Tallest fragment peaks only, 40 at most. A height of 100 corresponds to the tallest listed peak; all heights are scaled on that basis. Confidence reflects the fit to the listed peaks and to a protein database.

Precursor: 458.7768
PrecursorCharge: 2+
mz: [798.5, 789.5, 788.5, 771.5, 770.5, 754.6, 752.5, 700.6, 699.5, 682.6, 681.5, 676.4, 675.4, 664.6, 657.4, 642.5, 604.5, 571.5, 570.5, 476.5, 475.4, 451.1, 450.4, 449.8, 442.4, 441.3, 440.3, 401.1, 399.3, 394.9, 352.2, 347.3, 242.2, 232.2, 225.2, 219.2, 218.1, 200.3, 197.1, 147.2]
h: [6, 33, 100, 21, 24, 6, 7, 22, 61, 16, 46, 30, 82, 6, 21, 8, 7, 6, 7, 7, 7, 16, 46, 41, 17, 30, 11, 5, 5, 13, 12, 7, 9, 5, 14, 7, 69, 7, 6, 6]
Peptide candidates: {"KLAEKEAK": 0.99}
Theoretical neutral mass: 915.5389 Da | Precursor mass error: +0.1 ppm | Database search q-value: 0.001 | Protein: Lysine--tRNA ligase (Kars1, Q99MN1) | Taxon: Mus musculus | Neutral mass: 915.539 Da | Order not fixed by the main ion series: none
Peak identities: 147.2 (y1+); 218.1 (y2+); 347.3 (y3+); 475.4 (y4+); 604.5 (y5+); 675.4 (y6+); 788.5 (y7+); 394.9 (y7++); 242.2 (b2+); 442.4 (b4+); 570.5 (b5+); 699.5 (b6+); 770.5 (b7+); 200.3 (y2-H2O+); 657.4 (y6-H2O+); 225.2 (b2-NH3+); 681.5 (b6-H2O+); 752.5 (b7-H2O+); 449.8 (precursor-H2O++); 676.4 (y6+ isotope); 682.6 (b6-H2O+ isotope); 700.6 (b6+ isotope); 789.5 (y7+ isotope)

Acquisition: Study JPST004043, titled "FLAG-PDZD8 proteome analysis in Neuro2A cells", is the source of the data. Species of origin: Mus musculus. Recorded for this sample: strain: Neuro2A; material: anti-FLAG immunoprecipitate from whole cell extract; extract: anti-FLAG affinity purification, SDS-PAGE. Digestion was done with trypsin. The mass spectrometer used for acquisition was LTQ Orbitrap. Fragment tolerance: 0.5 m/z.